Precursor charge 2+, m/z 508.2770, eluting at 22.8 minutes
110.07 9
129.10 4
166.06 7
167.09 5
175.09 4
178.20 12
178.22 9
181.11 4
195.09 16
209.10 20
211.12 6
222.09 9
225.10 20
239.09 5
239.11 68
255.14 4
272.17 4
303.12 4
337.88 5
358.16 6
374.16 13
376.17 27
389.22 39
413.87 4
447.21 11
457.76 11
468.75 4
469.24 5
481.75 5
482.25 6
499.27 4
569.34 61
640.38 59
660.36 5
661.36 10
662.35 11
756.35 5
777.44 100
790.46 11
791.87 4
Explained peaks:
  272.17 y2 +PR
  569.34 y5 +PLS
  640.38 y6 +A
  777.44 y7 +H
  389.22 y7(2+)
  457.76 y8(2+) +H
  239.11 b2 +TH
  376.17 b3 +H
  447.21 b4 +A
  255.14 y2-NH3
  358.16 b3-H2O
  211.12 a2
  499.27 precursor-H2O(2+)
  181.11 internal HA-CO
  209.10 internal HA
  110.07 immonium H
Call: THHAPLSPR (confident, 99%)
Elemental formula: C44H70N16O12 | Precursor error: +3.5 ppm | Explained intensity: 70% | Cleavages seen: 5 of 8 | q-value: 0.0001 | Measured neutral mass: 1014.539 Da | Order taken from the database: P5-S7, P8-R9

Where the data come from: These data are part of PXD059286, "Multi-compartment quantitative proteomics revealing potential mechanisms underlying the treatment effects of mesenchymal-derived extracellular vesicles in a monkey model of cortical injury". Sample species: Macaca mulatta. Sample details: material: depleted plasma; health: cortical injury of primary motor cortex; time: 14 days after injury (before second infusion). Protease: trypsin. The peptide ions were fragmented by HCD; the mass spectrometer was Orbitrap Fusion Lumos.